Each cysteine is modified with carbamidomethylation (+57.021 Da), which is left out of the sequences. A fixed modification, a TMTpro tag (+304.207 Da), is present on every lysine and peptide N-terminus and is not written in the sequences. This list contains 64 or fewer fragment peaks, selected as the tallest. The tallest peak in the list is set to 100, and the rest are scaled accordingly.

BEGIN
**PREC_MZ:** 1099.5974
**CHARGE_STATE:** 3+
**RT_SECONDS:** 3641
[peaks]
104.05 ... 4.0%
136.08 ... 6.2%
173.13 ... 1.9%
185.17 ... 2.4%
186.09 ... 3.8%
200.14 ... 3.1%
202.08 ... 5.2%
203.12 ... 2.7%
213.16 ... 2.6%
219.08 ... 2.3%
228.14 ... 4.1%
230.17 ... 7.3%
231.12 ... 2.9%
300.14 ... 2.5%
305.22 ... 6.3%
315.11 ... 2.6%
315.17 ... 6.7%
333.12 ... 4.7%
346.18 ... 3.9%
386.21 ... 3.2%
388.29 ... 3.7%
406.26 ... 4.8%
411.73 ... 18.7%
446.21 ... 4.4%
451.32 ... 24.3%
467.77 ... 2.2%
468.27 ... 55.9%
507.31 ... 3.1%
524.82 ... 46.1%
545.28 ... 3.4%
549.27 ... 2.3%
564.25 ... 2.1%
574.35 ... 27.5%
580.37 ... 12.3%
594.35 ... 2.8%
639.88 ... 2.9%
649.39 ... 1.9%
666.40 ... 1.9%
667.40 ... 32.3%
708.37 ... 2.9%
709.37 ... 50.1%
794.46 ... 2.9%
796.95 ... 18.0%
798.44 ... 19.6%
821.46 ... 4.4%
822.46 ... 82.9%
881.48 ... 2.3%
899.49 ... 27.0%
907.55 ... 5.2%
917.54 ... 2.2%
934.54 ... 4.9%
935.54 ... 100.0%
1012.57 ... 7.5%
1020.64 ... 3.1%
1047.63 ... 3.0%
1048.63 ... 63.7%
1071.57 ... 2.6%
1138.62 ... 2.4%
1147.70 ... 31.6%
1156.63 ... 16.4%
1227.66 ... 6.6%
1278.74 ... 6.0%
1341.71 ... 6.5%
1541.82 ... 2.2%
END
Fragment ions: {"104.05": "Imm-M", "136.08": "Imm-Y", "185.17": "int LV-CO", "186.09": "int NA", "200.14": "int NL-CO", "202.08": "int SN", "203.12": "int VM-CO", "213.16": "int LV", "219.08": "int MS", "228.14": "int NL", "231.12": "int VM", "305.22": "tag ion", "315.11": "int MSN-H2O", "315.17": "int SNL", "333.12": "int MSN", "346.18": "int LTM", "386.21": "int SLNA", "406.26": "b(1)", "446.21": "int MSNL", "451.32": "y(1)", "507.31": "b(2)", "580.37": "y(2)", "594.35": "b(3)", "649.39": "y(3)-H2O", "667.40": "y(3)", "709.37": "b(4)", "794.46": "a(5)", "798.44": "y(4)", "822.46": "b(5)", "881.48": "y(5)-H2O", "899.49": "y(5)", "907.55": "a(6)", "917.54": "b(6)-H2O", "935.54": "b(6)", "1012.57": "y(6)", "1020.64": "a(7)", "1048.63": "b(7)", "1138.62": "y(8)-H2O", "1147.70": "b(8)", "1156.63": "y(8)", "1227.66": "y(9)", "1278.74": "b(9)", "1341.71": "y(10)", "1541.82": "y(12)"}
Plausible peptides:
1. TTSDLLLVMSNLYSLNAGSLTMSEK (99%)
Modified residues: only the fixed ones
Elemental formula: C131[13C]14H244N30[15N]4O47S2
Monoisotopic mass: 3295.7541 Da
Mass error: +4.9 ppm
Intensity explained: 73%
Cleavages seen: 19 of 24
Protein match: UTP--glucose-1-phosphate uridylyltransferase (Ugp2, Q91ZJ5)
Measured neutral mass: 3295.770 Da

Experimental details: Derived from Mus musculus. Sample conditions: material: medial prefrontal cortex. Cleaved with trypsin. Instrument: Orbitrap Fusion Lumos.